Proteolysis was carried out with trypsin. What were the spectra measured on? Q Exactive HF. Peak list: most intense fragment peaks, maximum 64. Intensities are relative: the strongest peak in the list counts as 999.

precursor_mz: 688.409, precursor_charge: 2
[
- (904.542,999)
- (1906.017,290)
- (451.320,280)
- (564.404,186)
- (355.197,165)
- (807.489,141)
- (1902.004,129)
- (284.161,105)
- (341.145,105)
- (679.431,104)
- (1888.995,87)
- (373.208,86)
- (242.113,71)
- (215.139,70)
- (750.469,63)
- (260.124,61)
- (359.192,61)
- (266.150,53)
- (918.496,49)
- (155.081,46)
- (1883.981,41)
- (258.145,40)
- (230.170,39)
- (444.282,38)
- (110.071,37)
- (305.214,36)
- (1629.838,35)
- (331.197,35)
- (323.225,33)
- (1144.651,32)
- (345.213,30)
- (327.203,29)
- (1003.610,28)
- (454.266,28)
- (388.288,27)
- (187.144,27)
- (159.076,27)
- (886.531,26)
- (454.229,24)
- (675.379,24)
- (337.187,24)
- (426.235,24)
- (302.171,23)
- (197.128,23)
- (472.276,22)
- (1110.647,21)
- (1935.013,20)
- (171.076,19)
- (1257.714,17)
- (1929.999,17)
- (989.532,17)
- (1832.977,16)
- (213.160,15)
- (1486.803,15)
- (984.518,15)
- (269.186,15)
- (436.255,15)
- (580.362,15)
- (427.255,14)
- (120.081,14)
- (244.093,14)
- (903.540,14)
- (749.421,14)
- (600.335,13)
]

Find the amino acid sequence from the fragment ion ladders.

Precursor neutral mass is 1374.803 Da (m/z 688.409, charge state 2+).

Start at 19.018 (water plus a proton) and follow the y series from the C-terminus:
y1 451.320: +432.302 = K(+304.21)
y2 564.404: +113.084 = L/I
y3 679.431: +115.027 = D
y4 750.469: +71.038 = A
y5 807.489: +57.020 = G
y6 904.542: +97.053 = P
y7 1003.610: +99.068 = V
Spacing between the final y ion and MH+: 372.20 = an open gap

b ladder, starting at 1.007 for a proton, read from the N-terminus:
b2 215.139: +214.132 = a mass that would fit L/I + T
b3 302.171: +87.032 = S
b4 373.208: +71.037 = A
b5 472.276: +99.068 = V

Sequence with mass gaps: [214.132]SAVPGADLK(+304.21). L = Leu or Ile.

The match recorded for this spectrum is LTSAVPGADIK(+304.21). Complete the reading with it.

214.132 = LT (calculated 214.132)
Total: 1374.804 Da calculated, 1374.803 Da from the precursor.

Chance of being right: 99%
Interpreted peaks: int PG 155.081; int SA 159.076; a2 187.144; b2-H2O 197.128; b2 215.139; int TSA-H2O 242.113; int GAD 244.093; int SAV 258.145; int TSA 260.124; b3-H2O 284.161; b3 302.171; whole tag 305.214; int PGAD 341.145; a4 345.213; b4-H2O 355.197; int TSAV 359.192; b4 373.208; a5 444.282; y1 451.320; int PGADI 454.229; b5-H2O 454.266; b5 472.276; y2 564.404; y3 679.431; y4 750.469; y5 807.489; y6-H2O 886.531; y6 904.542; y7 1003.610; y9-NH3 1144.651